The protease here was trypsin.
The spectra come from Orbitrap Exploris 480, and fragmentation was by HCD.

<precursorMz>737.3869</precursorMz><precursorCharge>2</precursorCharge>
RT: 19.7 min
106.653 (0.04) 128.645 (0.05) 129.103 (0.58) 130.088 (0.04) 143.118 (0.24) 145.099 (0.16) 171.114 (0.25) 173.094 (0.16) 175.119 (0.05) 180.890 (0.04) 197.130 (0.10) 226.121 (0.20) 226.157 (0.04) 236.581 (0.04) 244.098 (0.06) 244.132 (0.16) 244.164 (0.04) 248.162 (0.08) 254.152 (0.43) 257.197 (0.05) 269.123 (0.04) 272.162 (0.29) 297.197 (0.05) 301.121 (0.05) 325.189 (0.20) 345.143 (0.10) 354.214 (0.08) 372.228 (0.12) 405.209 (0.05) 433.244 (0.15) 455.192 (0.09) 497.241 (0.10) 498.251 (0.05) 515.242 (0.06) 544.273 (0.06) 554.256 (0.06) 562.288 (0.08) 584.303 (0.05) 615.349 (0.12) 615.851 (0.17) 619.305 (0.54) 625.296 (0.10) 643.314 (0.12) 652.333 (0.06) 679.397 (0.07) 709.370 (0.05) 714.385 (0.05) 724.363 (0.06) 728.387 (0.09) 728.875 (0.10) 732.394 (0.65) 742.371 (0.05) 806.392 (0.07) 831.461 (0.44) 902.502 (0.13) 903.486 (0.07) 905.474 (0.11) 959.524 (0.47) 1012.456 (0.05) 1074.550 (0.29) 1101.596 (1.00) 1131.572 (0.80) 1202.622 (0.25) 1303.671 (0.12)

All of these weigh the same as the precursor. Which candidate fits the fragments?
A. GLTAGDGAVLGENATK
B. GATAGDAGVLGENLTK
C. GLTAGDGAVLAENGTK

GLTAGDGAVLGENATK (A).

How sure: secure, 99%
Peak annotations: y2 +TK at 248.162 | y4 +NA at 433.244 | y5 +E at 562.288 | y6 +G at 619.305 | y7 +L at 732.394 | y8 +V at 831.461 | y9 +A at 902.502 | y10 +G at 959.524 | y11 +D at 1074.550 | y12 +G at 1131.572 | y13 +A at 1202.622 | y14 +T at 1303.671 | y14++ at 652.333 | b2 +GL at 171.114 | b3 +T at 272.162 | b6 +AGD at 515.242 | b8 +GA at 643.314 | b9 +V at 742.371 | y1-H2O at 129.103 | y1-NH3 at 130.088 | y5-H2O at 544.273 | y7-H2O at 714.385 | b3-H2O at 254.152 | b4-H2O at 325.189 | b6-H2O at 497.241 | b7-H2O at 554.256 | b8-H2O at 625.296 | b9-H2O at 724.363 | a2 at 143.118 | a3 at 244.164 | prec-H2O++ at 728.387 | prec-NH3++ at 728.875 | internal TA-CO at 145.099 | internal TA at 173.094 | internal TAGD at 345.143